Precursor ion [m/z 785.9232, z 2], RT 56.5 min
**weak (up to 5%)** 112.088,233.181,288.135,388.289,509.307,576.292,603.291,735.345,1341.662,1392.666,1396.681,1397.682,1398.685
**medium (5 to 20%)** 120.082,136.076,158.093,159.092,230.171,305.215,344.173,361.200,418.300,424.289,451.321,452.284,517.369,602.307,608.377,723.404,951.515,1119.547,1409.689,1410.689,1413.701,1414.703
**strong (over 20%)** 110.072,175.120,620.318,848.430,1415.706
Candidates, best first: {"[TMTpro]-FGVDLDASTWR": "90%"}
Modified residues: a TMTpro tag on the N-terminus; Molecular formula: C65[13C]7H108N16[15N]2O21; Precursor error: +13.1 ppm; Share of listed intensity explained: 62%; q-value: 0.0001; Species: Mus musculus; Observed mass: 1569.832 Da; Order not fixed by the main ion series: A7-T9
Assignments:
112.088	Imm-R-NH3
120.082	Imm-F
158.093	y1-NH3+
159.092	Imm-W
175.120	y1+
288.135	internal TW
305.215	tag ion
344.173	y2-NH3+
361.200	y2+
424.289	a1+
452.284	b1+
509.307	b2+
602.307	y5-H2O+
603.291	y5-NH3+
608.377	b3+
620.318	y5+
723.404	b4+
735.345	y6+
848.430	y7+
951.515	b6+
1119.547	y10+

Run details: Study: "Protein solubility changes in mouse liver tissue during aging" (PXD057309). Derived from Mus musculus. Liver fractions run on short gels, in-gel trypsin digestion, TMT 18-plex labelling, pooled, basic pH reverse-phase offline fractionation, nano C18 acidic LC-MS/MS (90 min) in data-dependent HCD mode. Sample details: run type: fraction series; material: liver; fraction: 48. Proteolysis: trypsin. The fragmentation method was HCD, and the measurements were made on Orbitrap Exploris 480.